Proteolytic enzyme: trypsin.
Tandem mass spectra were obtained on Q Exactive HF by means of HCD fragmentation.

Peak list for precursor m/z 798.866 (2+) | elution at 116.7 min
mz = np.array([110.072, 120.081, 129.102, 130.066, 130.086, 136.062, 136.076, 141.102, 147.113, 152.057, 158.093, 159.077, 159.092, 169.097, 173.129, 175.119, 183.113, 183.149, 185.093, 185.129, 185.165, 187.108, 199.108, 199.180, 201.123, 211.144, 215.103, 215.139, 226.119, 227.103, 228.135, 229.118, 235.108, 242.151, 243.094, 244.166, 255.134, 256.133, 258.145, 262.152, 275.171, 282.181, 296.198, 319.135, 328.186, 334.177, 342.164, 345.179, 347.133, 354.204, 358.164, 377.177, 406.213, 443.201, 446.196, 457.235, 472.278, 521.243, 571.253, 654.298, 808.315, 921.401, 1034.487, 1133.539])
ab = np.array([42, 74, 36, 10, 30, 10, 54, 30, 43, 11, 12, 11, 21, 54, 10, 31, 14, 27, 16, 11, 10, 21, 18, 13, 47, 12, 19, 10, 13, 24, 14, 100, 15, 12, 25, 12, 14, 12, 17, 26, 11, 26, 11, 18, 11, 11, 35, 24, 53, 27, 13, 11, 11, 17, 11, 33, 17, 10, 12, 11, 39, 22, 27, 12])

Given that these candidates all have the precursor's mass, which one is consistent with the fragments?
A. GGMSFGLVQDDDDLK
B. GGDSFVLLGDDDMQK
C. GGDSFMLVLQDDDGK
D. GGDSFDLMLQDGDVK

Answer: B
Matched b and y ion counts: 1 for A, 8 for B, 2 for C and 2 for D.

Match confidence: 0.99
Ions assigned:
147.113  y1+
275.171  y2+
406.213  y3+
521.243  y4+
808.315  y7+
921.401  y8+
1034.487  y9+
1133.539  y10+
129.102  y1-H2O+
130.086  y1-NH3+
258.145  y2-NH3+
334.177  internal-SFV
120.081  Imm-F